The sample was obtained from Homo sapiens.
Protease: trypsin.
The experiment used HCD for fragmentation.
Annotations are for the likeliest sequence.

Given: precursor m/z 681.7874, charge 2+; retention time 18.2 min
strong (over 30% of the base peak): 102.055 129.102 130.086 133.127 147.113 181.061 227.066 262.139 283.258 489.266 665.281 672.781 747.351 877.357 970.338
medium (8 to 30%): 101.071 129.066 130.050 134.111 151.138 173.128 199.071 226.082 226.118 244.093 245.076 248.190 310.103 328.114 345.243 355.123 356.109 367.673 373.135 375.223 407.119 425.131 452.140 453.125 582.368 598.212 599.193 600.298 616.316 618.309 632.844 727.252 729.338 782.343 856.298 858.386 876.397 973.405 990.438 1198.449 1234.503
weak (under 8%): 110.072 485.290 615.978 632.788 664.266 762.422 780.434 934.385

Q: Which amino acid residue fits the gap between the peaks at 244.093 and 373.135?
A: The residue mass of glutamate (E) is 129.043, which matches the gap of 129.042.

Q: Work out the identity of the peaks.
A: [(147.113, "y1+"), (262.139, "y2+"), (375.223, "y3+"), (489.266, "y4+"), (618.309, "y5+"), (747.351, "y6+"), (876.397, "y7+"), (990.438, "y8+"), (1234.503, "y10+"), (244.093, "b2+"), (373.135, "b3+"), (129.102, "y1-H2O+"), (130.086, "y1-NH3+"), (600.298, "y5-H2O+"), (729.338, "y6-H2O+"), (858.386, "y7-H2O+"), (973.405, "y8-NH3+"), (226.082, "b2-H2O+"), (227.066, "b2-NH3+"), (355.123, "b3-H2O+"), (356.109, "b3-NH3+"), (598.212, "b5-H2O+"), (599.193, "b5-NH3+"), (727.252, "b6-H2O+"), (856.298, "b7-H2O+"), (970.338, "b8-H2O+"), (1198.449, "b10-H2O+"), (101.071, "a1+"), (672.781, "p-H2O++"), (245.076, "int(N[Deamidated]E)"), (102.055, "imm E")]

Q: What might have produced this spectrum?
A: QN[Deamidated]ENEEENLDK
Chance of being right: 0.95
Lower-ranked matches: none